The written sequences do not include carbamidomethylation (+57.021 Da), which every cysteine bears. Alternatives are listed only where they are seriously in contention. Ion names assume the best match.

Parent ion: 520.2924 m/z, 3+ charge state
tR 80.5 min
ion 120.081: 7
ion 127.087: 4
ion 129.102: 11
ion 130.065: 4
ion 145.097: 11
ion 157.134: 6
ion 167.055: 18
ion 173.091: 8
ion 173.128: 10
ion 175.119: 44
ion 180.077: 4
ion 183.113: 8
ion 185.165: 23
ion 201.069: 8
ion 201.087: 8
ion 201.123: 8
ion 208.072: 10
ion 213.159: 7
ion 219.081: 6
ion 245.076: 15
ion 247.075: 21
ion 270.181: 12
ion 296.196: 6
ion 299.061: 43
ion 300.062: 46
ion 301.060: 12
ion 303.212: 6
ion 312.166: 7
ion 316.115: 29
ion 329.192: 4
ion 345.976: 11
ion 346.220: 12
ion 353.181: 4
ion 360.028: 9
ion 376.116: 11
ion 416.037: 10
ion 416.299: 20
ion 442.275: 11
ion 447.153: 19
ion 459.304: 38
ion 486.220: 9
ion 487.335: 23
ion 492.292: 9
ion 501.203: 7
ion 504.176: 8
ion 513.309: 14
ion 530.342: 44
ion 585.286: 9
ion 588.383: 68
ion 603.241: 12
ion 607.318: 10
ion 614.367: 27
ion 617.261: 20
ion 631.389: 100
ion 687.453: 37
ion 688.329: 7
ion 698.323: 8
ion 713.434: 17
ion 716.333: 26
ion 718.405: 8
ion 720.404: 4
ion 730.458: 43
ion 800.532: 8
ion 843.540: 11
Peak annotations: 145.097 is int(TA-CO); 173.091 is int(TA); 173.128 is int(VT-CO); 175.119 is y1; 183.113 is int(VT-H2O); 185.165 is int(VI-CO); 201.087 is int(EA); 201.123 is int(VT); 213.159 is int(VI); 219.081 is a2; 245.076 is int(DE); 247.075 is b2; 270.181 is int(IGV); 316.115 is int(DEA); 329.192 is y2-NH3; 346.220 is y2; 376.116 is b3; 442.275 is y3-NH3; 447.153 is b4; 459.304 is y3; 530.342 is y4; 614.367 is y5-NH3; 617.261 is b6; 631.389 is y5; 698.323 is b7-H2O; 713.434 is y6-NH3; 716.333 is b7; 730.458 is y6; 843.540 is y7
Best hit: MDEAIGVIVTAIK(+43.01)R
Certainty: 0.90
PTMs: carbamylation on K13
Error: +0.3 ppm
Explained intensity: 56%
Cleavages seen: 11 of 13
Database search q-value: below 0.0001
Neutral mass: 1557.855 Da
Order taken from the database: M1-D2, I5-G6

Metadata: Taxonomy: Dreissena polymorpha. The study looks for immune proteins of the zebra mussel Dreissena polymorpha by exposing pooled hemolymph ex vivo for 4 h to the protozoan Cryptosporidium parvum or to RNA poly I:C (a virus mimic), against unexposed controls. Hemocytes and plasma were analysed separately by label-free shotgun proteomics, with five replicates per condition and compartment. Digestion was done with trypsin. Instrument = Q Exactive HF.